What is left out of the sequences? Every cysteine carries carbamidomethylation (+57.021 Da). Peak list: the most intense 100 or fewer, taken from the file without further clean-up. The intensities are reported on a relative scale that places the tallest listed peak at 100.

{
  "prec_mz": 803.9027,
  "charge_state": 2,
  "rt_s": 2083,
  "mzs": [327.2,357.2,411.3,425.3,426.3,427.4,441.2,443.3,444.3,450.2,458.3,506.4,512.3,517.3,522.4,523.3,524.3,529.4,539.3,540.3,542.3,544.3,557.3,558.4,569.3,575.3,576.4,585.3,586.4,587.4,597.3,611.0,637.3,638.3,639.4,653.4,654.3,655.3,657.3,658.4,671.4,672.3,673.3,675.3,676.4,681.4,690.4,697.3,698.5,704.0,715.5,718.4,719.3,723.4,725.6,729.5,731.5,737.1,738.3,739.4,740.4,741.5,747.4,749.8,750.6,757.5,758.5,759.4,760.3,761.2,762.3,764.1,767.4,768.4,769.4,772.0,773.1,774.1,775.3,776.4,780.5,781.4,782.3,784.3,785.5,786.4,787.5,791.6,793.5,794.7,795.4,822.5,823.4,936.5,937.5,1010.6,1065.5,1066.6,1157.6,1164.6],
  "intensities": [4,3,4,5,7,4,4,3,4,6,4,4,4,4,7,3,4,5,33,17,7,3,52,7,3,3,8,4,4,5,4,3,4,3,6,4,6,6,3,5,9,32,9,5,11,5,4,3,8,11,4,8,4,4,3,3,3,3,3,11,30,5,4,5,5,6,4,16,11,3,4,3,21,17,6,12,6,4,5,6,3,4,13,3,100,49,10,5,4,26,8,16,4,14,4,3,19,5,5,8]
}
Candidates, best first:
1. SIIEVENPQFSSEK 99%
Elemental formula: C70H111N17O26
Matched intensity: 37%
Backbone bonds with an ion: 7 of 13
Observed mass: 1605.791 Da
Assignments:
785.5,b7
786.4,b7 isotope
794.7,precursor-H2O 2+
767.4,b7-H2O
1065.5,y9
822.5,y7
936.5,y8
704.0,y12 2+
671.4,b6
1164.6,y10
542.3,b5
450.2,y4
1066.6,y9 isotope
425.3,b4-H2O
1157.6,b10
524.3,b5-H2O
937.5,y8 isotope
823.4,y7 isotope
597.3,y5
653.4,b6-H2O
443.3,b4
1010.6,b9

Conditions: Sample details: run type: standard; material: synthetic tryptic peptide pool. Which instrument and fragmentation? Orbitrap Fusion ETD and CID. Expect fragment mass errors of up to 0.5 m/z. The peptides are synthetic standards.